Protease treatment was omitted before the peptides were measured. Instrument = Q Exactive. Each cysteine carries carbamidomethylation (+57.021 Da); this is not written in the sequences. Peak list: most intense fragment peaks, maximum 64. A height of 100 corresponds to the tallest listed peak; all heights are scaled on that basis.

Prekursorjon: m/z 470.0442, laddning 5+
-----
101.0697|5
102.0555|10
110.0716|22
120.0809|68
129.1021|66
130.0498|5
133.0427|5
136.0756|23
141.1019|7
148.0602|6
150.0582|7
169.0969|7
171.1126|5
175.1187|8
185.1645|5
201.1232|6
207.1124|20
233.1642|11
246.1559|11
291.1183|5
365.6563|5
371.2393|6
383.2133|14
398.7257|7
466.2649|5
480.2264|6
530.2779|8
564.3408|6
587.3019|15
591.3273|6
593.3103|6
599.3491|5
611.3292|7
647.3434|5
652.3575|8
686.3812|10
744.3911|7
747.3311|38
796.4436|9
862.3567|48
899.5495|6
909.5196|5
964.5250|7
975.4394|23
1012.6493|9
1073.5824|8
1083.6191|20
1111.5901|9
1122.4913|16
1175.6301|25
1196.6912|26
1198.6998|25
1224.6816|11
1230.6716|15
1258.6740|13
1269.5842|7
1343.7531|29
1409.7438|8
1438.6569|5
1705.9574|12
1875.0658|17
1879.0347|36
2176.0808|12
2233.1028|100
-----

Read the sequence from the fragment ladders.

Neutral precursor mass: 2345.185 Da, from m/z 470.0442 at charge 5+.

Stepping through the y ions from the C-terminus, beginning from water plus a proton (19.018):
y1 175.1187: +156.1009 = R
y2 246.1559: +71.0372 = A
y3 383.2133: +137.0574 = H
y4 530.2779: +147.0646 = F
y5 587.3019: +57.0240 = G
y6 747.3311: +160.0292 = C(+57.02)
y7 862.3567: +115.0256 = D
y8 975.4394: +113.0827 = L/I
y10 1269.5842: +294.1448 = maybe F + F
y? 2176.0808: +906.4966 = an unread stretch
y? 2233.1028: +57.0220 = G
MH+ exceeds the last y ion by 113.09, corresponding to L/I

b series from the N-terminal end, starting value H+ (1.007):
b2 171.1126: +170.1053 = a gap, perhaps A + V, or G + L/I
b? 909.5196: +738.4070 = an unread stretch
b? 1224.6816: +315.1620 = an unread stretch

Given the precursor mass, the b ion at 909.5196 and the y ion at 1269.5842 break bonds that are 168.10 apart: a gap, perhaps A + P
Given the precursor mass, the b ion at 1224.6816 and the y ion at 1269.5842 break bonds that are 147.07 apart: F
Given the precursor mass, the b ion at 1224.6816 and the y ion at 975.4394 break bonds that are 147.08 apart: F

Partial sequence: LG[738.4070][168.10]FFLDCGFHAR. L = Leu or Ile.

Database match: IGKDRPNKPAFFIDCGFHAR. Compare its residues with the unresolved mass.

The gap of 738.4070 is KDRPNK, calculated 738.414.
The gap of 168.10 is PA, calculated 168.090.
The whole peptide comes to 2345.185 Da, against 2345.185 measured.

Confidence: 0.99
Peak identities: 110.0716 is immonium H | 120.0809 is immonium F | 133.0427 is immonium C(cam) | 141.1019 is b3-18^2+ | 169.0969 is PA internal | 171.1126 is b2 | 175.1187 is y1 | 246.1559 is y2 | 365.6563 is y6-17^2+ | 383.2133 is y3 | 530.2779 is y4 | 587.3019 is y5 | 686.3812 is b12^2+ | 747.3311 is y6 | 862.3567 is y7 | 909.5196 is b8 | 975.4394 is y8 | 1196.6912 is a11 | 1224.6816 is b11 | 1269.5842 is y10 | 2176.0808 is y18 | 2233.1028 is y19